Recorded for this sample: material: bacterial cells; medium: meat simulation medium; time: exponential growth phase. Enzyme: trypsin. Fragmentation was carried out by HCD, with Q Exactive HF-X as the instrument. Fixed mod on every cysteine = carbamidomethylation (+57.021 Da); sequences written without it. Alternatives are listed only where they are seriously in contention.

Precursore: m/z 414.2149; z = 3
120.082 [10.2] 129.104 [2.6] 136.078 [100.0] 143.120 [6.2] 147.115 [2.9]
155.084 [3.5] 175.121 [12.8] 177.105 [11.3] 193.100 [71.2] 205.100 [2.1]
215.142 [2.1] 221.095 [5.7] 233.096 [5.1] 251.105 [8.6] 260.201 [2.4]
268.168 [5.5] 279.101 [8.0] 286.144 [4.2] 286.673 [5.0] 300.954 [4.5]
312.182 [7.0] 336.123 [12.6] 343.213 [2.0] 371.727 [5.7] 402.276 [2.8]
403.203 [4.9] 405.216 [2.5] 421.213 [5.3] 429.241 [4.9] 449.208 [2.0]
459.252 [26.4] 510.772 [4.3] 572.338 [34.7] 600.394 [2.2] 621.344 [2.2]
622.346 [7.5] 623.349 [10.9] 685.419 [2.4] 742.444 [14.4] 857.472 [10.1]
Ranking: {"GYYDGIIFHR": "95%"}
Molecular formula: C59H81N15O15
Calculated mass: 1239.6037 Da
Precursor error: +15.5 ppm
Bond coverage: 8 of 9
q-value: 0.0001
Precursor neutral mass: 1239.623 Da
Order not fixed by the main ion series: G1-Y2
Matched peaks: 175.12 y1; 312.18 y2; 459.25 y3; 572.34 y4; 286.67 y4^2+; 685.42 y5; 343.21 y5^2+; 742.44 y6; 371.73 y6^2+; 857.47 y7; 429.24 y7^2+; 510.77 y8^2+; 221.10 b2; 193.10 a2; 251.11 int(YD-CO); 279.10 int(YD); 286.14 int(DGI); 336.12 int(YDG); 449.21 int(YDGI); 120.08 immonium F; 136.08 immonium Y